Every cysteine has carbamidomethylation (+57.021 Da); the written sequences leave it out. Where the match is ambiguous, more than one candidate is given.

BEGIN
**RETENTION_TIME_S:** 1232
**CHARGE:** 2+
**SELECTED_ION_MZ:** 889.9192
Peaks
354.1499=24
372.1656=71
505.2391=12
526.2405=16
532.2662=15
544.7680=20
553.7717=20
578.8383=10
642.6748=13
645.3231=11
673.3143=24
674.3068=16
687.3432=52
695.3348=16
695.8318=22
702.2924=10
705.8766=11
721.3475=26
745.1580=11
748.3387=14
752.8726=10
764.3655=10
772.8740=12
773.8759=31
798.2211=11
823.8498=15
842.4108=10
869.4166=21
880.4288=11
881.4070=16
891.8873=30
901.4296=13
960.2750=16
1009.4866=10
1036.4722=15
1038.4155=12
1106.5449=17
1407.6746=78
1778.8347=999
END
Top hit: AYHPGFPQGHPGEAASR
Confidence: highly likely, 90%
Not ruled out: none found
Elemental formula: C79H111N25O23
Theoretical neutral mass: 1777.8285 Da
Precursor error: -2.6 ppm
Share of listed intensity explained: 81%
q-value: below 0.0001
Residues the ladder does not order: A1-Y2, P4-G5, G9-H10, P11-R17
Matched peaks: {"y7": 687.3432, "y9": 881.4070, "y10": 1009.4866, "y10++": 505.2391, "y11": 1106.5449, "y11++": 553.7717, "y14": 1407.6746, "y15++": 772.8740, "b3": 372.1656, "b5": 526.2405, "b6": 673.3143, "y11-H2O++": 544.7680, "y14-H2O++": 695.3348, "y14-NH3++": 695.8318, "y15-NH3++": 764.3655, "b3-H2O": 354.1499, "parent": 1778.8347}

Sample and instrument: The specimen is from Caulobacter vibrioides NA1000. Recorded for this sample: strain: NA1000; material: whole cells. Proteolysis: trypsin. Mass spectrometer: timsTOF Pro.